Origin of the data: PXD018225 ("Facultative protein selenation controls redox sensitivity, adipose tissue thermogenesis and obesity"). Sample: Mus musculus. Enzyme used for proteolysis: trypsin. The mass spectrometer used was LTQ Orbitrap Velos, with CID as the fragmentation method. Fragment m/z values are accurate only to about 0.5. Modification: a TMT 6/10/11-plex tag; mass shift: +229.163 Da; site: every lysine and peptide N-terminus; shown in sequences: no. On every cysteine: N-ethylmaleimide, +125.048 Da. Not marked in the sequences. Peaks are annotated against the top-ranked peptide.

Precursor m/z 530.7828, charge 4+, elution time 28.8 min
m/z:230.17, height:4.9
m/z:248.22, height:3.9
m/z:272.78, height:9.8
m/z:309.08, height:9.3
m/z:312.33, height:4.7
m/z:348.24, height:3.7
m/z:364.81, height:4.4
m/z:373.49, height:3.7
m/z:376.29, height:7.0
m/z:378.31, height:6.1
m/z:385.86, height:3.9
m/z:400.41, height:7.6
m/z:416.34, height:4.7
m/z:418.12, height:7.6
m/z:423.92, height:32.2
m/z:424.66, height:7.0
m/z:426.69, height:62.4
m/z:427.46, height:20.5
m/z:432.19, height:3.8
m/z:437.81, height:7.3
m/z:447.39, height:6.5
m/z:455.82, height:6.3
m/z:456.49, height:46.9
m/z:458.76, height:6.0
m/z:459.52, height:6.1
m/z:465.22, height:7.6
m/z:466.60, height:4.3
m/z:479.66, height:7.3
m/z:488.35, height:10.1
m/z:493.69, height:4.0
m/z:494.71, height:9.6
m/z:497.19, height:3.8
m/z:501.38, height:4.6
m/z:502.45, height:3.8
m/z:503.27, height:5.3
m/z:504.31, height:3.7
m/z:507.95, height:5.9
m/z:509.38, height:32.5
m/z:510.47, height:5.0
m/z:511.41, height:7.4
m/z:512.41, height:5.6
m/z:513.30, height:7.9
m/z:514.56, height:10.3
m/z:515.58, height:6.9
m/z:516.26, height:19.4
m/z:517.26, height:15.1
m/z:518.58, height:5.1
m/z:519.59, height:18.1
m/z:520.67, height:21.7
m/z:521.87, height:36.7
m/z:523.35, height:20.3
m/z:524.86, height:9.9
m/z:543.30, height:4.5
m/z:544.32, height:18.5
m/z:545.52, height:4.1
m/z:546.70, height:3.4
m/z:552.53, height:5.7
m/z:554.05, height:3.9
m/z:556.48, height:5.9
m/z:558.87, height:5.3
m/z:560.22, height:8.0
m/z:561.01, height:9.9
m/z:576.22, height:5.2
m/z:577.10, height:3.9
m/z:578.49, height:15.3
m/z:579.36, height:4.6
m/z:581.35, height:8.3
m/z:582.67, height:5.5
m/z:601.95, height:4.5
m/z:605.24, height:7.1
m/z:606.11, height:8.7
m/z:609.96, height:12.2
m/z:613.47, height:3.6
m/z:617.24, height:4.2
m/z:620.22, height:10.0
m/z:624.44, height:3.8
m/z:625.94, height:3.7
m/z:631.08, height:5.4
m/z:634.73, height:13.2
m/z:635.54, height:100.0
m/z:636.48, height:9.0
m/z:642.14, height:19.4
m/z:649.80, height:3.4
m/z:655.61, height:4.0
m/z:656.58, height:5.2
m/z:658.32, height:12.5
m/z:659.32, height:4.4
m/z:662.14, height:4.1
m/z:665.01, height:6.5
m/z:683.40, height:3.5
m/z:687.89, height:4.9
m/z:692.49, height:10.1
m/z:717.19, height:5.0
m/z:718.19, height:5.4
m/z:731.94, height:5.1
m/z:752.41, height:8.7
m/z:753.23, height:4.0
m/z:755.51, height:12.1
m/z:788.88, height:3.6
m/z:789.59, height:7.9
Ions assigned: y4 516.26; y5 617.24; y8++ 609.96; b3 658.32; b4 755.51; b6++ 509.38; b8++ 752.41; b3 isotope 659.32
Best candidate: CTVPFDKETGFHR, probability 90%
PTMs: only the fixed ones
Monoisotopic mass: 2119.0926 Da
Cleavages seen: 6 of 12
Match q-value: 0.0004
Precursor neutral mass: 2119.102 Da
Stretches of unproven order: C1-V3, K7-E8, G10-R13